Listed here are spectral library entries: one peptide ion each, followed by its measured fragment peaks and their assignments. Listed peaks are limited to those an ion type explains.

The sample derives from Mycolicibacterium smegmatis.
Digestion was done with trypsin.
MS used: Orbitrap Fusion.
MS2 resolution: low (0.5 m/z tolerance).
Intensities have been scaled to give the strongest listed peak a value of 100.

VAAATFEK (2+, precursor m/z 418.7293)
120.2 8 imm. F
129.1 22 y1-H2O
143.1 100 a2
147.1 28 y1
171.1 52 b2
242.1 8 b3
276.2 29 y2
423.2 31 y3
506.2 5 y4-H2O
524.3 36 y4
525.3 7 y4 13C
543.4 5 b6-H2O
577.3 4 y5-H2O
595.4 25 y5
596.2 3 y5 13C
666.3 32 y6
667.3 10 y6 13C
719.4 4 y7-H2O
737.5 31 y7
738.5 10 y7 13C
Estimated confidence: almost certain, 99%

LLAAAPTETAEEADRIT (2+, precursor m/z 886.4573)
199.2 46 a2
227.2 52 b2
298.2 46 b3
341.3 22 a4
369.3 28 b4
389.3 22 y3
412.3 21 a5
440.3 17 b5
575.3 11 y5
618.4 17 y11++
666.9 21 y12++
702.5 10 y13++
704.3 14 y6
833.4 11 y7
877.6 15 parent-H2O++
904.5 16 y8
1005.6 22 y9
1006.5 10 y9 13C
1134.6 12 y10
1235.6 18 y11
1332.7 100 y12
1333.7 35 y12 13C
Estimated confidence: almost certain, 99%

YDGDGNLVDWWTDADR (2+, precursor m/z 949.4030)
158.1 18 y1-NH3
159.1 61 imm. W
175.1 100 y1
279.1 30 b2
361.2 83 y3
476.4 30 y4
577.3 74 y5
605.2 37 b6-NH3
763.4 91 y6
764.4 19 y6 13C
932.4 23 b9-NH3 or y7-NH3
1064.6 61 y8
1163.5 89 y9
1164.6 27 y9 13C
1276.7 30 y10
Estimated confidence: almost certain, 98%

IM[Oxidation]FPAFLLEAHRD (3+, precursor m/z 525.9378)
120.3 21 imm. F
250.0 7 y4++
261.2 42 b2
290.2 20 y2
371.0 32 y6++
408.3 18 b3
427.2 52 y3
498.3 89 y4
499.4 27 y4 13C
576.3 40 b5
577.3 19 b5 13C
585.0 93 y10++
627.4 100 y5
628.3 31 y5 13C
658.7 40 y11++
723.4 52 b6
724.6 16 b6 13C
740.4 88 y6
741.3 37 y6 13C
853.5 38 y7
854.4 16 y7 13C
1000.6 19 y8
1071.6 20 y9
1168.6 33 y10
1169.6 8 y10 13C
Estimated confidence: almost certain, 99%